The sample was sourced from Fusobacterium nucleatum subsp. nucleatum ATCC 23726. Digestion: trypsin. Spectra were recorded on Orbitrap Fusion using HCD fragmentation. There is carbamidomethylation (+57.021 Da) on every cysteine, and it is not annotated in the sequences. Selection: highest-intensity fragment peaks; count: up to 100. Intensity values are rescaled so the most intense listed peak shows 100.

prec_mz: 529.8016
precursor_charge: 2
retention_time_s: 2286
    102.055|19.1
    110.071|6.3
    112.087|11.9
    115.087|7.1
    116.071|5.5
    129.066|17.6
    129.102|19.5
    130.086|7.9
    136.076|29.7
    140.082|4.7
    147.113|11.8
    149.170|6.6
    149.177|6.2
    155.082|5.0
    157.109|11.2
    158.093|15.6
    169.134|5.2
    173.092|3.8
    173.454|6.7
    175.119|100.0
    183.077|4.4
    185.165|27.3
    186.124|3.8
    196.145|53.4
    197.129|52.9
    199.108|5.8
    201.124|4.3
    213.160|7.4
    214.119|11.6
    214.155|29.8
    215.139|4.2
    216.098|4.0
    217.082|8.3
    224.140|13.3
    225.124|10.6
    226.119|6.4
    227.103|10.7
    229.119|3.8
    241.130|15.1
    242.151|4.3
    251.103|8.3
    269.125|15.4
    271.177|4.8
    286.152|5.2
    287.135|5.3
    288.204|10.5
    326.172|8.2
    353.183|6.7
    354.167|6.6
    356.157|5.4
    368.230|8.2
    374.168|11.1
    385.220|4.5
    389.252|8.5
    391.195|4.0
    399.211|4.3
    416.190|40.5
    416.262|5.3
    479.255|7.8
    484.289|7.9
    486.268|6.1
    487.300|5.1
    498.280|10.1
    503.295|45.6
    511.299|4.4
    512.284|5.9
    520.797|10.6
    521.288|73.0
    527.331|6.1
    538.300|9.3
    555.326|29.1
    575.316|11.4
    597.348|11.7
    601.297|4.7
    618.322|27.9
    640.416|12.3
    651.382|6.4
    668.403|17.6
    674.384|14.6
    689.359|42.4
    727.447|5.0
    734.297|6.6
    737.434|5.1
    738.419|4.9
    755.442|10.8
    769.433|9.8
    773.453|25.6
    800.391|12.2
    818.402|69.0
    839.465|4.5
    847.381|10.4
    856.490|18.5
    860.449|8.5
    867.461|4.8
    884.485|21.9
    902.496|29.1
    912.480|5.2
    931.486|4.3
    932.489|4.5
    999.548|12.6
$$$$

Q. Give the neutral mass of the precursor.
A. The expression (m/z − 1.00728) × 2 evaluates to 1057.589 Da.

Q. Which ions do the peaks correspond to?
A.
102.055  imm. E
112.087  imm. R-NH3
157.109  y1-H2O
158.093  y1-NH3
175.119  y1
269.125  b2-NH3
286.152  b2
287.135  y2-NH3
374.168  y3-NH3
385.220  b3
391.195  y3
484.289  b4
486.268  y4-H2O
520.797  parent-H2O++
521.288  parent-NH3++
527.331  a5
538.300  b5-NH3
555.326  b5
575.316  y5
651.382  b6-NH3
674.384  y6
727.447  a7
737.434  b7-H2O
738.419  b7-NH3
755.442  b7
773.453  y7
856.490  a8
867.461  b8-NH3
884.485  b8
902.496  y8

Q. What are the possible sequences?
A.
1. REVVAISER 0.99
Likely co-fragmented peptide: QIEADNTIR (2+), giving b2 242.151, y2 288.204, y3 389.252, y4 503.295, y5 618.322, y6 689.359, y7 818.402, y8 931.486